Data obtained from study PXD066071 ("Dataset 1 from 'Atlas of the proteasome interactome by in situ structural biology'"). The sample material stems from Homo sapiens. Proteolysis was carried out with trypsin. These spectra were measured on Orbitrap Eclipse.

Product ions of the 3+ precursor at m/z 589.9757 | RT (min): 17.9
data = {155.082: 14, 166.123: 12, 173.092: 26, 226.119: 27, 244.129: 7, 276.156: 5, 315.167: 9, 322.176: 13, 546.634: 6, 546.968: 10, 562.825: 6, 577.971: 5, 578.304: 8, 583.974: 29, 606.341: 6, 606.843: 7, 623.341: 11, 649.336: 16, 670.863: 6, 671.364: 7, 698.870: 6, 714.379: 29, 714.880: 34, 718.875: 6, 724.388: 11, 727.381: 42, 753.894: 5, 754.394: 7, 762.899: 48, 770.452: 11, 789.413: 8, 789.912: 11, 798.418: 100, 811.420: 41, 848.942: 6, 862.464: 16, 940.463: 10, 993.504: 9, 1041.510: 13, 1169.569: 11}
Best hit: ATAAGVKQTESTSFLEK
Confidence in the match: near certain, 99%
Other possibilities: none found
Mods: none; Formula: C76H126N20O28; Calculated monoisotopic mass: 1766.9050 Da; Precursor mass error: +0.1 ppm; Share of listed intensity explained: 72%; Bond coverage: 13 of 16; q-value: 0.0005; Precursor neutral mass: 1766.905 Da
Assignments: 155.082 (b(2)-H2O), 173.092 (b(2)), 226.119 (b(3)-H2O), 244.129 (b(3)), 276.156 (y(2)), 315.167 (b(4)), 583.974 (precursor-H2O+++), 623.341 (y(5)), 649.336 (y(11)++), 698.870 (y(12)++), 718.875 (y(13)-NH3++), 724.388 (y(6)), 727.381 (y(13)++), 753.894 (y(14)-H2O++), 754.394 (y(14)-H2O++ isotope), 762.899 (y(14)++), 789.413 (y(15)-H2O++), 789.912 (y(15)-NH3++), 798.418 (y(15)++), 811.420 (y(7)), 848.942 (y(16)++), 940.463 (y(8)), 1041.510 (y(9)), 1169.569 (y(10))